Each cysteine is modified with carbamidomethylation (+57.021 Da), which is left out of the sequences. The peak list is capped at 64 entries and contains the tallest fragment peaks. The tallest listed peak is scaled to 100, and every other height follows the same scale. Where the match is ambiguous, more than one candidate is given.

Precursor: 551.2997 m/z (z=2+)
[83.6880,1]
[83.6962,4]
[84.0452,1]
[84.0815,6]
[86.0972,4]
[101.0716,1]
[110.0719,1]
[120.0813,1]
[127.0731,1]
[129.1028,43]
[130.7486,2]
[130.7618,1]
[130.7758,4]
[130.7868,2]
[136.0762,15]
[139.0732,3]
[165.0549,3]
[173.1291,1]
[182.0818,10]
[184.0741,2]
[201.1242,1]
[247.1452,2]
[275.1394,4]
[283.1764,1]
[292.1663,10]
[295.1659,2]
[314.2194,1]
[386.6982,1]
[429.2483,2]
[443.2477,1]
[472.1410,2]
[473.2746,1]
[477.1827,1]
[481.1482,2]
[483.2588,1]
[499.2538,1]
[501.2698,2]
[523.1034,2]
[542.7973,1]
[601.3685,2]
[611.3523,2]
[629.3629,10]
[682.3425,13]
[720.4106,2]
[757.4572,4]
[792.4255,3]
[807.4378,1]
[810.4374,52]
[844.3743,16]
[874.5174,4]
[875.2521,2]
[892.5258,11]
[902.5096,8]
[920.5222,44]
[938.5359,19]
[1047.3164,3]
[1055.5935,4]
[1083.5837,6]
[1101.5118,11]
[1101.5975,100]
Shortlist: {"YKKGKDSLY": "99%"}
Bonds covered: 6 of 8 | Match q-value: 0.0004 | Order not shown by the fragments: G4-D6
Annotation:
[83.6880,1] <n/a>
[83.6962,4] <n/a>
[84.0452,1] <n/a>
[84.0815,6] <imm K-NH3>
[86.0972,4] <imm L/I>
[101.0716,1] <n/a>
[110.0719,1] <n/a>
[120.0813,1] <n/a>
[127.0731,1] <n/a>
[129.1028,43] <n/a>
[130.7486,2] <n/a>
[130.7618,1] <n/a>
[130.7758,4] <n/a>
[130.7868,2] <n/a>
[136.0762,15] <imm Y>
[139.0732,3] <n/a>
[165.0549,3] <n/a>
[173.1291,1] <int(SL-CO)>
[182.0818,10] <y(1)>
[184.0741,2] <n/a>
[201.1242,1] <int(SL)>
[247.1452,2] <n/a>
[275.1394,4] <b(2)-NH3>
[283.1764,1] <n/a>
[292.1663,10] <b(2)>
[295.1659,2] <y(2)>
[314.2194,1] <int(KKG)>
[386.6982,1] <n/a>
[429.2483,2] <int(KGKD)>
[443.2477,1] <n/a>
[472.1410,2] <n/a>
[473.2746,1] <n/a>
[477.1827,1] <n/a>
[481.1482,2] <n/a>
[483.2588,1] <n/a>
[499.2538,1] <n/a>
[501.2698,2] <n/a>
[523.1034,2] <n/a>
[542.7973,1] <n/a>
[601.3685,2] <n/a>
[611.3523,2] <n/a>
[629.3629,10] <n/a>
[682.3425,13] <y(6)>
[720.4106,2] <b(6)>
[757.4572,4] <n/a>
[792.4255,3] <y(7)-H2O>
[807.4378,1] <b(7)>
[810.4374,52] <y(7)>
[844.3743,16] <n/a>
[874.5174,4] <n/a>
[875.2521,2] <n/a>
[892.5258,11] <a(8)>
[902.5096,8] <b(8)-H2O>
[920.5222,44] <b(8)>
[938.5359,19] <y(8)>
[1047.3164,3] <n/a>
[1055.5935,4] <n/a>
[1083.5837,6] <n/a>
[1101.5118,11] <n/a>
[1101.5975,100] <parent>

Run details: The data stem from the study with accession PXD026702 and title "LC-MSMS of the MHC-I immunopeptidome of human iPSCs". Sample origin: Homo sapiens. Experimental condition: strain: Fibro-iPSC; material: cells; treatment: interferon gamma; dose: 40 ng/mL; time: 72 hours; extract: MHC class I immunoprecipitation (W6/32). The peptides under study were measured in the absence of a protease digestion step. Which instrument? Q Exactive HF.